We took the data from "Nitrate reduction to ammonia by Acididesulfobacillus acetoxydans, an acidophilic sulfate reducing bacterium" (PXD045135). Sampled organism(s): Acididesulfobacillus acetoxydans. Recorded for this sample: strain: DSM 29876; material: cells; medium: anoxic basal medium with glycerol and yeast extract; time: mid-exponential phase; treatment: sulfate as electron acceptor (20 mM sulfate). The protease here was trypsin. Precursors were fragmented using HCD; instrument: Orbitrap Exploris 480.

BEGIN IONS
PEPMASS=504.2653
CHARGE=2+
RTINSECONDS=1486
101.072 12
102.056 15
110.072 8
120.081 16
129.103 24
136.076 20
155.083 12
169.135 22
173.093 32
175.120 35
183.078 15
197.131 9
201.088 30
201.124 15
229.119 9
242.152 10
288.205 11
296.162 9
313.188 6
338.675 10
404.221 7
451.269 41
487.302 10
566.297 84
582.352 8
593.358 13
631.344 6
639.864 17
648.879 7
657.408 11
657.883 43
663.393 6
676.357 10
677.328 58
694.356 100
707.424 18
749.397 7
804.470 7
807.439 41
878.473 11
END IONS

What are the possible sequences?
EALQDYLR
Match confidence: very strong, 99%
Alternative assignments: none in contention

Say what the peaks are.
694.356 -> y5, 566.297 -> y4, 677.328 -> y5-NH3, 807.439 -> y6, 451.269 -> y3, 175.120 -> y1, 173.093 -> a2, 201.088 -> b2, 136.076 -> immonium Y, 183.078 -> b2-H2O, 102.056 -> a1, 101.072 -> immonium Q, 288.205 -> y2, 878.473 -> y7, 242.152 -> int LQ, 338.675 -> y5-H2O^2, 296.162 -> b3-H2O, 404.221 -> y6^2, 313.188 -> int ALQ

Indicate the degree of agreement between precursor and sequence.
Theoretical m/z = 504.2615, thus error = +7.6 ppm.